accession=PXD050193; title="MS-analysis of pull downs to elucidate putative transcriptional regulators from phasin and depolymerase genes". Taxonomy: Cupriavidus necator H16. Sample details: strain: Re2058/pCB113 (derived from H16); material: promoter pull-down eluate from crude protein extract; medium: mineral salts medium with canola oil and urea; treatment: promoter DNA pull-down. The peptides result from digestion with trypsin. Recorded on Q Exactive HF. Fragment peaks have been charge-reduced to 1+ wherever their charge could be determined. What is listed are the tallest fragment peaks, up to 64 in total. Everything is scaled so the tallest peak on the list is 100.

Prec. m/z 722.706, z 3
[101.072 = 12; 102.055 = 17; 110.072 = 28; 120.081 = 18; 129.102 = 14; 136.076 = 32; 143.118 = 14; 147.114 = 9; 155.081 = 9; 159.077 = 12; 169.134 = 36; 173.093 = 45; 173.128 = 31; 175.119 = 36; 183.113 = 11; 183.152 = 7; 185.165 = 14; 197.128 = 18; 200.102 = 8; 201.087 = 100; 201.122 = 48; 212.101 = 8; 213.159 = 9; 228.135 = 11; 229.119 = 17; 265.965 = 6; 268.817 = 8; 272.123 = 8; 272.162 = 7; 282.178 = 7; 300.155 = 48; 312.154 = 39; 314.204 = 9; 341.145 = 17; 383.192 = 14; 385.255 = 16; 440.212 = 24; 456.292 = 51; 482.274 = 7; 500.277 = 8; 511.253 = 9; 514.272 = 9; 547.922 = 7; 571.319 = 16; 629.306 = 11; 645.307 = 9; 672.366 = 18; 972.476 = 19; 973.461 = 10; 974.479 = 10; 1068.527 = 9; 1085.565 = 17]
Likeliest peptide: AEVLSAPVDAQLDNATDAPIR
Chance of being right: 0.99
Molecular formula: C92H152N26O34
Theoretical neutral mass: 2165.0964 Da
Share of listed intensity explained: 48%
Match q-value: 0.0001
Source protein: NADH-quinone oxidoreductase (nuoG, Q0KCS4)
Taxon: Cupriavidus necator
Precursor neutral mass: 2165.096 Da
Fragment annotation: 101.072 (immonium Q), 102.055 (immonium E), 173.093 (a2), 175.119 (y1), 201.087 (b2), 272.162 (a3), 300.155 (b3), 312.154 (int PVD), 383.192 (int APVD), 385.255 (y3), 456.292 (y4), 500.277 (b5), 511.253 (int PVDAQ), 672.366 (y6), 972.476 (y9), 1068.527 (y10-17), 1085.565 (y10)